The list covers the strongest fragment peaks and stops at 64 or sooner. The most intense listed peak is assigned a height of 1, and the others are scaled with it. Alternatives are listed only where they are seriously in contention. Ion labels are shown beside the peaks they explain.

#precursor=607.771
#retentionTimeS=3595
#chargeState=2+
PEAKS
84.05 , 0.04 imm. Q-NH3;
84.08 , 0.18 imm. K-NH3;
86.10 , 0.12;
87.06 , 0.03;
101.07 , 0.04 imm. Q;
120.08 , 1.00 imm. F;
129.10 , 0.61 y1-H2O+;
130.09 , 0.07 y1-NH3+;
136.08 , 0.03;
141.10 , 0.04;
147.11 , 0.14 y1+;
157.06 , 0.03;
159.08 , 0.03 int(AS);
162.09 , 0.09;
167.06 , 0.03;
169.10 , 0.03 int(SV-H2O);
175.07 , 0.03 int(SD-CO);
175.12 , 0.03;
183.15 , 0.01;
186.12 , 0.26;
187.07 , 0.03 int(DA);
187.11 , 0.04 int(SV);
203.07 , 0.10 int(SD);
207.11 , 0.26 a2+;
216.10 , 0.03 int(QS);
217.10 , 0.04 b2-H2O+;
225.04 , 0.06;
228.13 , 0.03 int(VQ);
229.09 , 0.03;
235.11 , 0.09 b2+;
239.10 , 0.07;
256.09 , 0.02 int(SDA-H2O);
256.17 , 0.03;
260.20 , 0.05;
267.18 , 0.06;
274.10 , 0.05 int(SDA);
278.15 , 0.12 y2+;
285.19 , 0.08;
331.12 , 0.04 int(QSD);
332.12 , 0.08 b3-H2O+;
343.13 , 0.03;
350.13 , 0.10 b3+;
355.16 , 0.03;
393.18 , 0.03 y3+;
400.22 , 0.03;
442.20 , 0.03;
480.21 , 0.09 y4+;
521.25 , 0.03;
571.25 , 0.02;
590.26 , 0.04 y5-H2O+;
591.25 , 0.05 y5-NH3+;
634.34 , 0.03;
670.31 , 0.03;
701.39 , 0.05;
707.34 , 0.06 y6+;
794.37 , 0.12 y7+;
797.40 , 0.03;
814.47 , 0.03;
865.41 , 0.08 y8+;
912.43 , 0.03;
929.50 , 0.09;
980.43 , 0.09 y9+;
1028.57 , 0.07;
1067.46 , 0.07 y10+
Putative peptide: FSDASVQSDMK [almost certain]
PTMs: none
Elemental formula: C50H79N13O20S
Calculated monoisotopic mass: 1213.5285 Da
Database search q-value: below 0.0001
Precursor neutral mass: 1213.527 Da
Looks chimeric with: GKVDINNNVLK/2 at m/z 607.35, with b2+ = 186.12, y2+ = 260.20, b3+ = 285.19, b4+ = 400.22, y6+ = 701.39, y7+ = 814.47, y8+ = 929.50, y9+ = 1028.57

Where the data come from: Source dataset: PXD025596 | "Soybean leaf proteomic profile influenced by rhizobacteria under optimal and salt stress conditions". Sample organism: Glycine max. Soybean seeds were inoculated with the rhizobacteria Rhizobium sp. SL42, Hydrogenophaga sp. SL48, or both, with or without Bradyrhizobium japonicum, and grown under optimal or 150 mM NaCl conditions. Leaf proteomes were compared between inoculated and control plants to study growth promotion and salt stress responses. The peptides result from digestion with trypsin. These spectra were measured on Q Exactive HF.